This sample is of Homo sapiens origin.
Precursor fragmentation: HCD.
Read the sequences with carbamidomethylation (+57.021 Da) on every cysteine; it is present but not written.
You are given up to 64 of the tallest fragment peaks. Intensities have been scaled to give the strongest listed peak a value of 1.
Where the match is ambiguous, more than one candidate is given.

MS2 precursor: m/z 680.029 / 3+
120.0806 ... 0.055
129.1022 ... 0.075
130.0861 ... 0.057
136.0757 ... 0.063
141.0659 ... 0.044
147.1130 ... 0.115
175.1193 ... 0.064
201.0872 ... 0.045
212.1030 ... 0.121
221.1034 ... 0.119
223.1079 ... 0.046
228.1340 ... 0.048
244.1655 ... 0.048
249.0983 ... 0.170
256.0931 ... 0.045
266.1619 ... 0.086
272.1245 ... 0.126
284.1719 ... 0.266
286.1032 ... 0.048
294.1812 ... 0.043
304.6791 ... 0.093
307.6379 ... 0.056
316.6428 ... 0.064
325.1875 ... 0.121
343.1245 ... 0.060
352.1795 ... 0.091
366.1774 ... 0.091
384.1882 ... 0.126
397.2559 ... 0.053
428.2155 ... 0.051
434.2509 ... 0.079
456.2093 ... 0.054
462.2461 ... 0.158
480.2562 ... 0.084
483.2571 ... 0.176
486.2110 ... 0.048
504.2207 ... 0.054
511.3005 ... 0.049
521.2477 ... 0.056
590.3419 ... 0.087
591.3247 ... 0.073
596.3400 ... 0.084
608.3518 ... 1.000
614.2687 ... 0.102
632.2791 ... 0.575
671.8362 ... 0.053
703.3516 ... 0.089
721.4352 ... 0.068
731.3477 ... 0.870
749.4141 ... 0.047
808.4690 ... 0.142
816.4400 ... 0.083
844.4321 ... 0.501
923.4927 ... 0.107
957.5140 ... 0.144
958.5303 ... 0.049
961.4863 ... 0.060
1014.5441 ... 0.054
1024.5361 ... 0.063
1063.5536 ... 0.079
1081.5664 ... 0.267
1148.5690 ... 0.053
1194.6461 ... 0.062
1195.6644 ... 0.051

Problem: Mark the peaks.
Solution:
y1-H2O: 129.1022
y1-NH3: 130.0861
y1: 147.1130
internal PN: 212.1030
a2: 221.1034
internal QV: 228.1340
b2: 249.0983
y2-H2O: 266.1619
y2: 284.1719
y5²⁺: 304.6791
b6-H2O²⁺: 307.6379
b6²⁺: 316.6428
internal IPN: 325.1875
b7²⁺: 366.1774
internal PGTQ: 384.1882
y3: 397.2559
y8²⁺: 462.2461
internal PGTQV: 483.2571
b5-H2O: 486.2110
b5: 504.2207
y4: 511.3005
y5-NH3: 591.3247
internal PGTQVL: 596.3400
y5: 608.3518
b6-H2O: 614.2687
b6: 632.2791
a7: 703.3516
y6: 721.4352
b7: 731.3477
y7: 808.4690
a8: 816.4400
b8: 844.4321
y8: 923.4927
b9: 957.5140
b10: 1014.5441
y9: 1024.5361
y10-H2O: 1063.5536
y10: 1081.5664
y11: 1194.6461

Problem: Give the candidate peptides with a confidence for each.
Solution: [Gln->pyro-Glu]-QHPGTQVLIGTDSIPNLHK
Confidence: 0.99

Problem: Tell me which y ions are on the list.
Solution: y1, y2, y3, y4, y5, y6, y7, y8, y9, y10 and y11.